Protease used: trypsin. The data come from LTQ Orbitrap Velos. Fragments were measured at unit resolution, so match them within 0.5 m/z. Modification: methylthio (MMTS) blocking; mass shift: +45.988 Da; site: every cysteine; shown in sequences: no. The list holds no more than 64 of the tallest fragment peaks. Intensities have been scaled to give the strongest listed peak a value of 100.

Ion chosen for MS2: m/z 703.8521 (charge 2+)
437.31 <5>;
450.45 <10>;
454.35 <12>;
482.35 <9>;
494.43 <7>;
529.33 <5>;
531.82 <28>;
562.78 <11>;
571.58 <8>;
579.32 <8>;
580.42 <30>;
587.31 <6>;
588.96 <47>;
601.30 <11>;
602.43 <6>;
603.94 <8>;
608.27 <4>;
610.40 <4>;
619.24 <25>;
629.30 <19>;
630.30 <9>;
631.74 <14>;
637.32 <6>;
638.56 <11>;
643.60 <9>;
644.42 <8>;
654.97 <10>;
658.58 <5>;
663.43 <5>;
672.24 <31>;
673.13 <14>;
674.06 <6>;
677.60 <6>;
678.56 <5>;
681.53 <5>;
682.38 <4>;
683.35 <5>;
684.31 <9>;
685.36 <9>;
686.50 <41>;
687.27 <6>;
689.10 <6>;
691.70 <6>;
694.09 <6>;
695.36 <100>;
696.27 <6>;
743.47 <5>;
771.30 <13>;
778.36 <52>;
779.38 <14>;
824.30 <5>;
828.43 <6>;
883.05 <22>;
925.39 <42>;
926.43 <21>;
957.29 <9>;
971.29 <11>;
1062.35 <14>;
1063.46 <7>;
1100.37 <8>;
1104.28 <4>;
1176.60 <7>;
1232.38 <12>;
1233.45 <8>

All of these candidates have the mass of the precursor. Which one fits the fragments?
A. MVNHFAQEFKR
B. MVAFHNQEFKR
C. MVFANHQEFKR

A, sequence MVNHFAQEFKR. Matched b and y ions stand at 15 for A, 9 for B and 10 for C.

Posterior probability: 99%
Fragment matches: 450.45 is y3 | 579.32 is y4 | 778.36 is y6 | 925.39 is y7 | 1062.35 is y8 | 531.82 is y8^2 | 1176.60 is y9 | 588.96 is y9^2 | 638.56 is y10^2 | 482.35 is b4 | 629.30 is b5 | 828.43 is b7 | 957.29 is b8 | 1104.28 is b9 | 1232.38 is b10 | 683.35 is b6-NH3 | 454.35 is y7-H2O^2 or a4 | 630.30 is b5 iso1 | 779.38 is y6 iso1 | 926.43 is y7 iso1 | 1063.46 is y8 iso1 | 1233.45 is b10 iso1